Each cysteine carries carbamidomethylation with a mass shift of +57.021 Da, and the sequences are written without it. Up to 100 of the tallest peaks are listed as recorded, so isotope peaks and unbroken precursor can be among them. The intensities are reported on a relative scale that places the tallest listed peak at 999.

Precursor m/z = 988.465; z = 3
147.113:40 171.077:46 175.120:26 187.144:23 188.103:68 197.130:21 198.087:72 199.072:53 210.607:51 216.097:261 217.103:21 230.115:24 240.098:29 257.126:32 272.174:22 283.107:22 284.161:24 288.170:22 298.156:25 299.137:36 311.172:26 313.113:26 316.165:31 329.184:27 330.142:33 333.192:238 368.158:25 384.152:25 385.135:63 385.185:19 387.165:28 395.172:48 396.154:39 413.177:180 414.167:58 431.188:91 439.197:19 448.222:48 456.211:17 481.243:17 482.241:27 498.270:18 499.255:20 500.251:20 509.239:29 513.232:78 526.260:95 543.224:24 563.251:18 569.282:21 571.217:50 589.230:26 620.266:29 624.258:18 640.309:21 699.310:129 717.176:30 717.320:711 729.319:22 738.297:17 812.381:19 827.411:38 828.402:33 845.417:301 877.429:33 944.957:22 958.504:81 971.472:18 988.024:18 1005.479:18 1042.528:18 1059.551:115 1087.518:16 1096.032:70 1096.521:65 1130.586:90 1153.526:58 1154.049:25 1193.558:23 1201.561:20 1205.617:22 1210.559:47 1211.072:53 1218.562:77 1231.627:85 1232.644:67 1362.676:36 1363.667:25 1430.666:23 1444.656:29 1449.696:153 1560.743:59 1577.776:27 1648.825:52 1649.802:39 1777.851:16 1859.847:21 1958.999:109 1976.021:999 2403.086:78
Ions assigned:
mz,ion
147.113,y1 +K
333.192,y2 +W
448.222,y3 +D
563.251,y4 +D
620.266,y5 +G
717.320,y6 +P
845.417,y7 +K
958.504,y8 +I
1059.551,y9 +T
1130.586,y10 +A
1231.627,y11 +T
1362.676,y12 +M
1449.696,y13 +S
1577.776,y14 +Q
1648.825,y15 +A
1096.032,y20^2
1153.526,y21^2 +N(+0.98)
1210.559,y22^2 +N
216.097,b2 +NT
330.142,b3 +N
431.188,b4 +T
316.165,y2-NH3
699.310,y6-H2O
827.411,y7-H2O
828.402,y7-NH3
1042.528,y9-NH3
1560.743,y14-NH3
1087.518,y20-NH3^2
2403.086,y22-NH3
1201.561,y22-H2O^2
198.087,b2-H2O
199.072,b2-NH3
313.113,b3-NH3
413.177,b4-H2O
414.167,b4-NH3
526.260,b5-H2O
640.309,b6-H2O
188.103,a2
230.115,internal-TQ
257.126,internal-QQ
311.172,internal-NTI-H2O
329.184,internal-NTI
385.135,internal-PGDD
385.185,internal-QQQ
571.217,internal-PGDDW
217.103,b2 13C
1363.667,y12 13C
Possible identities:
1. NTNTINN(+0.98)GTQQQAQSMTATIKPGDDWK - very likely, 85%
2. NTNTINNGTQQ(+0.98)QAQSMTATIKPGDDWK - long shot, 5%
The site of the modification is ambiguous.
Modified residues: deamidation on N7
Elemental formula: C122H195N37O47S
Intensity explained: 60%
Cleavages seen: 21 of 26
Observed mass: 2962.373 Da

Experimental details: Organism of origin: Cricetulus griseus. Sample conditions: strain: CHO cells; material: cells; extract: membrane fraction. Protein digestion was performed with trypsin. What were the spectra measured on? Q Exactive HF. Charge deconvolution was applied to those fragments whose charge was readable.